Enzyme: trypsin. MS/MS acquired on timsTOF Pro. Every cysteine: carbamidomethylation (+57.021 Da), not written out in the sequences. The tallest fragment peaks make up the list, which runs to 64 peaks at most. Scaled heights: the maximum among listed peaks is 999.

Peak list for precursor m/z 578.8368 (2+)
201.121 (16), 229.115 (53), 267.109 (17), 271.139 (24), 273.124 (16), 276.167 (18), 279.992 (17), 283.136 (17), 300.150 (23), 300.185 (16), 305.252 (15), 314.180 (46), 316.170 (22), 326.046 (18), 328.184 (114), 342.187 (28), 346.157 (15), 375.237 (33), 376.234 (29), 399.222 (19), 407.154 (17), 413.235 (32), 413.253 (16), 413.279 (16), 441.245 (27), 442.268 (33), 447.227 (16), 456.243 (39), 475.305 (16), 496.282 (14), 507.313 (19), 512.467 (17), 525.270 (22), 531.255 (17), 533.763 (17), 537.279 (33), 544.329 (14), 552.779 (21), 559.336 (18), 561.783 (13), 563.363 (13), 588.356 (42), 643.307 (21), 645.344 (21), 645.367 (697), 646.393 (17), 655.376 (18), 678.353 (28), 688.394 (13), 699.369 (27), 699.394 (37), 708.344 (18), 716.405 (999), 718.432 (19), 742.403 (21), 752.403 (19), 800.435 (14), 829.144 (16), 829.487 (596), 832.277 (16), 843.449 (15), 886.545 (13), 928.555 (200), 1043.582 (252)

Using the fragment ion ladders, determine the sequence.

The uncharged mass of the precursor at m/z 578.8368 (2+) is 1155.659 Da.

Start at 19.018 (water plus a proton) and follow the y series from the C-terminus:
y2 276.167: +257.149 = maybe E + K, or R + T; order not shown
y3 375.237: +99.070 = V
y5 588.356: +213.119 = maybe G + R, or N + V; order not shown
y6 645.367: +57.011 = G
y7 716.405: +71.038 = A
y8 829.487: +113.082 = L/I
y9 928.555: +99.068 = V
y10 1043.582: +115.027 = D
The gap from the last y ion to the whole peptide (MH+) is 113.08, which corresponds to L/I

With a proton (1.007) as the starting point, the b ladder from the N-terminus reads:
b2 229.115: +228.108 = maybe D + L/I, or E + V, or M + P; order not shown
b3 328.184: +99.069 = V

So far the sequence reads LDVLAG{213.119}V{257.149}, with masses in place of the unread parts. Each L may be isoleucine.

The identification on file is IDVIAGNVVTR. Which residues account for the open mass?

213.119 Da is NV, whose residues add up to 213.111.
257.149 Da is TR, whose residues add up to 257.149.
Total: 1155.661 Da calculated, 1155.659 Da from the precursor.

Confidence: high, 99%
Explained peaks:
| m/z | ion |
|---|---|
| 201.121 | a2 |
| 229.115 | b2 |
| 271.139 | internal-GNV |
| 276.167 | y2 |
| 314.180 | y6-H2O²⁺ |
| 328.184 | b3 |
| 375.237 | y3 |
| 399.222 | internal-DVIA |
| 588.356 | y5 |
| 645.367 | y6 |
| 699.369 | y7-NH3 |
| 716.405 | y7 |
| 829.487 | y8 |
| 928.555 | y9 |
| 1043.582 | y10 |